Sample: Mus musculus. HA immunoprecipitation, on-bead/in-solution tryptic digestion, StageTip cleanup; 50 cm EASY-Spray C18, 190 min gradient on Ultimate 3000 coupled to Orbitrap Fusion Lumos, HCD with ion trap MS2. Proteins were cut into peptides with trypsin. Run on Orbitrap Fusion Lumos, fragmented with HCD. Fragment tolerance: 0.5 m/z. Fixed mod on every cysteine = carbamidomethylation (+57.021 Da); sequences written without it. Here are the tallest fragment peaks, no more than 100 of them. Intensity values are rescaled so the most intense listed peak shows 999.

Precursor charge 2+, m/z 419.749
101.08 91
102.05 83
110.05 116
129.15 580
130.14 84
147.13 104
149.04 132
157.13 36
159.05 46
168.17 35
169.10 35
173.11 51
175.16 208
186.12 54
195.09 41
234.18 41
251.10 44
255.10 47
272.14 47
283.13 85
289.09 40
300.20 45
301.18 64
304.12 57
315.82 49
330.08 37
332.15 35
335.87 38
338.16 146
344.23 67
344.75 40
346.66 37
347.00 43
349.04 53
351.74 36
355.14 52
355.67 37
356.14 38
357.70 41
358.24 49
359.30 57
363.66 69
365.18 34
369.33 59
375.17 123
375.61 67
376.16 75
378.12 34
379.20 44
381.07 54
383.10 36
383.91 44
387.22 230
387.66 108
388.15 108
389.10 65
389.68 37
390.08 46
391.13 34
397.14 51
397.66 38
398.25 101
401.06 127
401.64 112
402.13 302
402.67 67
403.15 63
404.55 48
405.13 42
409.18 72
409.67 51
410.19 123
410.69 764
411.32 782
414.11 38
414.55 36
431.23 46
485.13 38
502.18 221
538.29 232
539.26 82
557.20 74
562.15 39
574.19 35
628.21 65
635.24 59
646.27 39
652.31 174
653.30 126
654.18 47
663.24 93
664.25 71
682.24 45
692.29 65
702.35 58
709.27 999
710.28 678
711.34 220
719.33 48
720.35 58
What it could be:
- KGPKHSGK: about even, 60%
- KGYMIVK: less likely, 5%
Neutral mass: 837.483 Da
Labelled peaks (best match):
mz,ion
410.69,parent-H2O++
129.15,y1-H2O+
538.29,y5-H2O+
110.05,immonium H
147.13,y1+
101.08,a1+
283.13,b3+
539.26,y5-H2O+ 13C
168.17,b2-H2O+